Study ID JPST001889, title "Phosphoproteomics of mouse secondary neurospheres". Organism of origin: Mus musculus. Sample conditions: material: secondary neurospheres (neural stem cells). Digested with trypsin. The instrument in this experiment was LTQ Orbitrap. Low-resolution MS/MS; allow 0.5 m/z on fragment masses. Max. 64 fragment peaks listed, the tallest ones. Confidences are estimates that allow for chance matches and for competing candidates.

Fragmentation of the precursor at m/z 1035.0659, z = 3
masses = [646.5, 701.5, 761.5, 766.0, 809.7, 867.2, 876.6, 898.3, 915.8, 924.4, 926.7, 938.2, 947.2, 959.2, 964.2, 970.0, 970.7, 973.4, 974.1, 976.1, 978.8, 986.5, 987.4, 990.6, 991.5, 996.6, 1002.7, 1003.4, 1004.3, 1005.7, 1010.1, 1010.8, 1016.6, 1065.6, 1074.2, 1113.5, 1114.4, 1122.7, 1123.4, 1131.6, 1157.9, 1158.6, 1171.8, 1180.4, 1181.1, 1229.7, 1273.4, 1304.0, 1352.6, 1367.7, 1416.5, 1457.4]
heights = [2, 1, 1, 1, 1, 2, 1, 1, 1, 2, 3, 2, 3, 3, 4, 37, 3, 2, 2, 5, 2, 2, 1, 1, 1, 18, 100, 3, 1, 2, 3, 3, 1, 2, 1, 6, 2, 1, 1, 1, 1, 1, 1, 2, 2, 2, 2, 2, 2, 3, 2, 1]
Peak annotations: 924.4 -> b15-H3PO4 2+, 947.2 -> y15-H3PO4 2+, 959.2 -> y22 3+, 1002.7 -> parent-H3PO4 3+, 1113.5 -> b9, 1180.4 -> b19-H3PO4 2+, 1229.7 -> b19 2+, 1304.0 -> b21-H3PO4 2+, 1367.7 -> b22-H3PO4 2+
Candidates, best first:
1) VEFRHEAEDC[+57.0215]KFS[+79.9663]DDS[+79.9663]DDDFVQPR (confidence 0.99)
Explained intensity: 49% | Cleavages seen: 3 of 23 | Source protein: Transcription intermediary factor 1-alpha (Trim24, Q64127) | Protein's organism: Mus musculus